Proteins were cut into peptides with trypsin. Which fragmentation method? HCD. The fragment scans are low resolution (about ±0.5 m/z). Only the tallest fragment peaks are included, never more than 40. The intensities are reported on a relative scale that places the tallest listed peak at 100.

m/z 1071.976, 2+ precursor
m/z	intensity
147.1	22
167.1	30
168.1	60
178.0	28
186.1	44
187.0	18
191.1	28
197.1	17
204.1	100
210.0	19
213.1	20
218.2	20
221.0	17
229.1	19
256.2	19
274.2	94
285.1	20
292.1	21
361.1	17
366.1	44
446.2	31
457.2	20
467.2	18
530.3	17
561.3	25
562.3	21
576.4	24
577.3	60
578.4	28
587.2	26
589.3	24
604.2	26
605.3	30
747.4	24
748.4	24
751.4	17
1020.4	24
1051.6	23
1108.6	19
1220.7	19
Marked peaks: 147.1 (y1), 218.2 (y2), 446.2 (y4), 577.3 (y5), 747.4 (y7), 1020.4 (y10), 1220.7 (y12), 191.1 (b1), 467.2 (b3), 604.2 (b4), 751.4 (b5), 587.2 (b4-NH3), 578.4 (y5 isotope)
Sequence: [Carbamyl]-FFEHFGDLSSADAVMNNAK
Estimated confidence: 85%
Close rivals: none
Mods: carbamylation on the N-terminus
Elemental formula: C94H135N25O31S
Calculated mass: 2141.9477 Da
Intensity explained: 30%
Cleavages seen: 11 of 18
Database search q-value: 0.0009
Neutral mass: 2141.937 Da
Order not shown by the fragments: F2-E3, G6-D7, L8-S9, S10-D12, A13-V14